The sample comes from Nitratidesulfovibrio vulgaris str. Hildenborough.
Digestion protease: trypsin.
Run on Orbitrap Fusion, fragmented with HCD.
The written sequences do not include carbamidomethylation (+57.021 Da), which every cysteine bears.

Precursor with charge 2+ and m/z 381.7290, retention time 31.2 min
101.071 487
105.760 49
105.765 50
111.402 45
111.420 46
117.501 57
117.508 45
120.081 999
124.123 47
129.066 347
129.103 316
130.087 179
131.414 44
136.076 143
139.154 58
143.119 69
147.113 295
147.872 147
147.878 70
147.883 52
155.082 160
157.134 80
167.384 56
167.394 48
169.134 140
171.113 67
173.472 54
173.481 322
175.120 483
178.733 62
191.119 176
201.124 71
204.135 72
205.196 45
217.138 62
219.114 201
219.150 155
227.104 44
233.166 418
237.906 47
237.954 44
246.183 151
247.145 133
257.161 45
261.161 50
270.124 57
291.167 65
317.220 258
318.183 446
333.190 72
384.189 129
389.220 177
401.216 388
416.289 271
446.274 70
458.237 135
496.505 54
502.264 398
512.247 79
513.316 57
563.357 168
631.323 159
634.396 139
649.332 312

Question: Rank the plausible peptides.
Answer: GAAFVAVK 0.99

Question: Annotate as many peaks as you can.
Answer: immonium F (120.081), a2+ (101.071), internal AFV (318.183), b2+ (129.066), y1-H2O+ (129.103), y1+ (147.113), y4+ (416.289), y3+ (317.220), y1-NH3+ (130.087), internal AAFV (389.220), y5+ (563.357), y2+ (246.183), y6+ (634.396)

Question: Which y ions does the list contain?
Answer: y1, y2, y3, y4, y5 and y6.